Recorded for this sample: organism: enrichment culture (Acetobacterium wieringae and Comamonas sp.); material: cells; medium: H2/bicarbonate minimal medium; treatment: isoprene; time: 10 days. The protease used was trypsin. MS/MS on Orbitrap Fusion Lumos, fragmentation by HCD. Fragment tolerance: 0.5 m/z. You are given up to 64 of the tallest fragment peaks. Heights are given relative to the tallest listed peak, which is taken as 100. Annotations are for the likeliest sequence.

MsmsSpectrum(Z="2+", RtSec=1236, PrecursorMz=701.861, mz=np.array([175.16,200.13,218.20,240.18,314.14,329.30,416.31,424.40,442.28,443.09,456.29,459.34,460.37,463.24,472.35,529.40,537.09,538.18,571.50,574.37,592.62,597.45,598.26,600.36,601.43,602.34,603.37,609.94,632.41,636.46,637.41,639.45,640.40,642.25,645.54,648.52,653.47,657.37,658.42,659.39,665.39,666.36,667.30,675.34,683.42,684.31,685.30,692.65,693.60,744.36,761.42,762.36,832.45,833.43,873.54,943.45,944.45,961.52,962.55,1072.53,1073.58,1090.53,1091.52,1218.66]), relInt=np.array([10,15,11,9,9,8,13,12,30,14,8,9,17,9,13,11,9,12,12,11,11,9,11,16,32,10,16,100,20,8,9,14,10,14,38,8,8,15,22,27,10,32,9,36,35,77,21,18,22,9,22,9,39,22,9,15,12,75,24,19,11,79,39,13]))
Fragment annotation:
* 218.20 = y2
* 460.37 = y4
* 632.41 = y6
* 761.42 = y7
* 832.45 = y8
* 961.52 = y9
* 1090.53 = y10
* 1218.66 = y11
* 609.94 = y11^2
* 645.54 = y12^2
* 442.28 = b4
* 642.25 = b6
* 529.40 = b10^2
* 200.13 = y2-H2O
* 744.36 = y7-NH3
* 1072.53 = y10-H2O
* 472.35 = b9^2 or y9-H2O^2
* 943.45 = b9 or y9-H2O
* 762.36 = y7 M+1
* 833.43 = y8 M+1
* 962.55 = y9 M+1
* 1073.58 = y10-H2O M+1
* 1091.52 = y10 M+1
Top hit: LAKEEAETANQAK
Probability: 99%
Also possible: nothing close
Formula: C58H99N17O23; Calculated mass: 1401.7100 Da; Matched intensity: 50%; Observed mass: 1401.707 Da; Stretches of unproven order: T8-A9, A12-K13